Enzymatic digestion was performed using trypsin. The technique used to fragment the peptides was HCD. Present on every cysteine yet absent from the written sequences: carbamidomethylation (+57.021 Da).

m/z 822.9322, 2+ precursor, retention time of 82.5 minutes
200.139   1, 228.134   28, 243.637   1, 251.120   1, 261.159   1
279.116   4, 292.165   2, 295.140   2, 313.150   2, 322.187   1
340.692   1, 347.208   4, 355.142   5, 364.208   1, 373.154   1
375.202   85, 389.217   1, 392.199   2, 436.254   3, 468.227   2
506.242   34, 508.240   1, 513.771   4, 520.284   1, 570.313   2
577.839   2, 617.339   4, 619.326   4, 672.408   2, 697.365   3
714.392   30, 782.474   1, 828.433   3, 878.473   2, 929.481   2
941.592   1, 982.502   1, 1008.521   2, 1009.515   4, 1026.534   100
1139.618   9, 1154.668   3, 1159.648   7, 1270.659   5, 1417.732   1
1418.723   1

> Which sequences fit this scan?
[+43.0058]-AIFMIPTNPPPTFR
Certainty: very high, 99%
Not ruled out: none close

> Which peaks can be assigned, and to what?
1026.534 y9 | 375.202 b3 | 506.242 b4 | 714.392 y6 | 228.134 b2 | 1139.618 y10 | 1270.659 y11 | 513.771 y9++ | 619.326 b5 | 1009.515 y9-NH3 | 279.116 int. FM | 347.208 a3 | 617.339 y5 | 697.365 y6-NH3 | 828.433 y7 | 392.199 int. IFM | 1008.521 y9-H2O | 929.481 y8 | 292.165 int. PPP | 313.150 int. PTN | 570.313 y10++ | 295.140 int. PTN-H2O | 200.139 a2 | 251.120 int. FM-CO | 261.159 int. IF | 1418.723 y12 M+1 | 520.284 y4 | 1417.732 y12 | 322.187 y2

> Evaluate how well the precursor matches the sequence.
The calculated m/z comes out at 822.9320, for an error of +0.3 ppm.

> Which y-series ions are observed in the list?
y2, y4, y5, y6, y7, y8, y9, y10, y11 and y12.

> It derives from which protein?
Serine/threonine-protein kinase 3 (STK3, Q13188), residues 229 to 242; number of other genes with the same peptide: 1.